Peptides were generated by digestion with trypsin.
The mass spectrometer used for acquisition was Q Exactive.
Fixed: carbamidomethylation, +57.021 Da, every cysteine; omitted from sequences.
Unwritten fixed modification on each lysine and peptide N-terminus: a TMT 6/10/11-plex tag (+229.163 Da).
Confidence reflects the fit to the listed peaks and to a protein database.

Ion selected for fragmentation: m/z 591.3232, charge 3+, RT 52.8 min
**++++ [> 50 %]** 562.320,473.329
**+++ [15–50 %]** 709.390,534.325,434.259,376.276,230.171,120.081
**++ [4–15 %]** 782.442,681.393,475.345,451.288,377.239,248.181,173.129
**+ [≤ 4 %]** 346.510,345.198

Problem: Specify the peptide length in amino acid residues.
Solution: 12 amino acid residues.

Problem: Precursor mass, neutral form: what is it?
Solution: Applying (m/z − 1.00728) × 3 yields 1770.948 Da.

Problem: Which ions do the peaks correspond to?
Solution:
y1+: 376.276
y2+: 473.329
b1+: 377.239
b2+: 434.259
b3+: 562.320
b4+: 709.390
a3+: 534.325
a4+: 681.393
F immonium: 120.081
tag ion: 230.171

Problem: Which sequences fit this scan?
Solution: FGQFTSSSLDPK (99%)

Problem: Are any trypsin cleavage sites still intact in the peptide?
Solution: Zero.

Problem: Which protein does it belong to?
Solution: NAD(P)(+)--arginine ADP-ribosyltransferase 2-like (LOC103909924, A0AC58J194), residues 171 to 182.

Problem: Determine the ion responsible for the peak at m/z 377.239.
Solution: m/z 377.239 is b1+: the first residue (F), charge 1+.

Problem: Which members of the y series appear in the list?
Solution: y1 and y2.